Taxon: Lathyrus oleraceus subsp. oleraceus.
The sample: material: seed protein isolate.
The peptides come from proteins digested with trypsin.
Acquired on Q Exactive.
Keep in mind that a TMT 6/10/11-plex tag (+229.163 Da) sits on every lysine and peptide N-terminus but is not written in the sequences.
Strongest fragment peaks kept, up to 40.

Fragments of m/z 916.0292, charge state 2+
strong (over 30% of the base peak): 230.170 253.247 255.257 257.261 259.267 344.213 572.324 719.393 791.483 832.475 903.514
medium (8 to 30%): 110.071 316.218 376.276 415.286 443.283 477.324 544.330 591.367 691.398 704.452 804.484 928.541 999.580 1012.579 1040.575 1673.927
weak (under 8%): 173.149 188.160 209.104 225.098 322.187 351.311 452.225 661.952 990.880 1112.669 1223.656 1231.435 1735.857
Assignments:
* 230.170 = cleaved tag
* 572.324 = b3
* 719.393 = b4
* 344.213 = b1
* 832.475 = b5
* 903.514 = b6
* 791.483 = y5
* 928.541 = y6
* 443.283 = b2
* 591.367 = y3
* 376.276 = y1
* 415.286 = a2
* 704.452 = y4
* 477.324 = y2
* 691.398 = a4
* 316.218 = a1
* 999.580 = y7
* 1040.575 = b7
* 544.330 = a3
* 110.071 = Imm-H
* 804.484 = a5
* 1012.579 = a7
* 1112.669 = y8
* 225.098 = int(HS)
* 452.225 = int(HSLN)
* 209.104 = int(AH)
* 1223.656 = b9-NH3
* 322.187 = int(LAH)
Ranking:
#1 NVEFLAHSLNTK [confident]
Molecular formula: C77[13C]8H137N19[15N]2O23; Mass error: +1.8 ppm; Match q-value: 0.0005; Observed mass: 1830.044 Da